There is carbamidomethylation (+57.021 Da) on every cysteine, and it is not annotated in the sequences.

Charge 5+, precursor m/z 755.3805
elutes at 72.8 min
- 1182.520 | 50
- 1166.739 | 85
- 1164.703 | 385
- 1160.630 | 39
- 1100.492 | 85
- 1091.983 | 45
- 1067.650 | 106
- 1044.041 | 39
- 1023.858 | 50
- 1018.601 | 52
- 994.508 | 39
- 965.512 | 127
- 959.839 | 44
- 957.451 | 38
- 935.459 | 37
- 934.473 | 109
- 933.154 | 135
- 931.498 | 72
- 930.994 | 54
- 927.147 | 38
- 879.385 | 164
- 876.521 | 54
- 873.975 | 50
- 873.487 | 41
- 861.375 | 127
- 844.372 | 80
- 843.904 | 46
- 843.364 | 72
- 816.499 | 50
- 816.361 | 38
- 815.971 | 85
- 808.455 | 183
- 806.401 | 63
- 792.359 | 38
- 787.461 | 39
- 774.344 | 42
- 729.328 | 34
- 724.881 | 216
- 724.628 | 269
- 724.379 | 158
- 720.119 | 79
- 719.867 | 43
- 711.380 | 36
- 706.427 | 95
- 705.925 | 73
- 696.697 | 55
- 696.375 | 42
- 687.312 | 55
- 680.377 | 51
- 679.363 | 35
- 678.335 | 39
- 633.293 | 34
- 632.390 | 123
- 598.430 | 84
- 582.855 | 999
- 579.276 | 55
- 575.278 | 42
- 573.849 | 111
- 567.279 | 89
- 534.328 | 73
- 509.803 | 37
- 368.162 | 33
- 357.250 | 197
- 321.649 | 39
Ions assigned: y3 +PLK 357.25; y5 +IK 598.43; y9 1067.65; y9^2 534.33; y10 +P 1164.70; y10^2 582.86; y11^2 +V 632.39; y12^2 +F 705.93; y13^2 +Y 787.46; y14^2 +G 815.97; y15^2 +D 873.49; y16^2 +D 930.99; y18^2 +PE 1044.04; y24^3 933.15; y25^3 +P 965.51; y26^3 +S 994.51; b7 792.36; b8 +S 879.39; b15^2 843.90; b20^2 1100.49; y10-H2O^2 573.85; b6-H2O 687.31; b7-H2O 774.34; b8-H2O 861.38; b20-NH3^2 1091.98; internal GYF 368.16; internal PPKED 567.28; y12^2+i 706.43; y16^2+i 931.50
Sequence: EKENGFSSPPQIKDEPEDDGYFVPPKEDIKPLK (90%)
PTMs: none; Formula: C170H258N40O57; Theoretical neutral mass: 3771.8520 Da; Precursor error: +3.8 ppm; Backbone bonds with an ion: 14 of 32; Neutral mass: 3771.866 Da

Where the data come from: Sample source (organism): Homo sapiens. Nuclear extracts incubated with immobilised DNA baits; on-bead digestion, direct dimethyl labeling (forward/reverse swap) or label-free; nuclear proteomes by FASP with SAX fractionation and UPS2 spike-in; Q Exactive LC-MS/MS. Recorded for this sample: treatment: SP1 motif DNA; method: label-free; reduction/alkylation: DTT and iodoacetamide. Proteins were digested with trypsin. Fragment ions were generated by HCD.